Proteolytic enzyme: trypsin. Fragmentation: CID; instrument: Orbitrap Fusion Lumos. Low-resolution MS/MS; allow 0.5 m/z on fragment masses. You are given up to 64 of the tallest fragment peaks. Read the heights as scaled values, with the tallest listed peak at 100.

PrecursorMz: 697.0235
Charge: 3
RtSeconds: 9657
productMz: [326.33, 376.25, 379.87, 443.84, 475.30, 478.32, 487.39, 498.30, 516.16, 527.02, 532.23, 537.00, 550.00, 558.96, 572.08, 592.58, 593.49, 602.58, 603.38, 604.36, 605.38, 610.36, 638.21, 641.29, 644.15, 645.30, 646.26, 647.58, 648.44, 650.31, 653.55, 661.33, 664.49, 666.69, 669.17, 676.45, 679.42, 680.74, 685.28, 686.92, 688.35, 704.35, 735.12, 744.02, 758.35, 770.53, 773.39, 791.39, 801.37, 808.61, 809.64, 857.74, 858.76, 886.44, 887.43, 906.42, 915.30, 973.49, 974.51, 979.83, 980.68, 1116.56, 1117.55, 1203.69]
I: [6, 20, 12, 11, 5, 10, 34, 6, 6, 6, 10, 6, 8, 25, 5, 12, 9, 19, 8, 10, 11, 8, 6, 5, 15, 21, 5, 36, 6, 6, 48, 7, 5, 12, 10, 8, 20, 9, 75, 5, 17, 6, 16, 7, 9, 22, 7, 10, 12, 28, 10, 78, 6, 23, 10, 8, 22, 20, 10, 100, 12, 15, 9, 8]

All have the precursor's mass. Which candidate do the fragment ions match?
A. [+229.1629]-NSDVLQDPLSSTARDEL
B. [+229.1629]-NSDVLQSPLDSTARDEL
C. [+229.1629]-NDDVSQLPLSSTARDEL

Best fit: B
Matched fragment ions of the b and y series: 14 for A, 18 for B and 9 for C.

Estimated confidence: almost certain
Fragment ions:
376.25 y3 +DEL
532.23 y4 +R
704.35 y6 +TA
791.39 y7 +S
906.42 y8 +D
1116.56 y10 +PL
558.96 y10(2+)
1203.69 y11 +S
602.58 y11(2+)
666.69 y12(2+) +Q
645.30 b4
758.35 b5 +L
379.87 b5(2+)
886.44 b6 +Q
973.49 b7 +S
487.39 b7(2+)
592.58 b9(2+) +PL
744.02 b12(2+) +DST
857.74 b14(2+) +AR
915.30 b15(2+) +D
979.83 b16(2+) +E
773.39 y7-18
770.53 b13-18(2+)
646.26 b4 iso1
887.43 b6 iso1
974.51 b7 iso1
1117.55 y10 iso1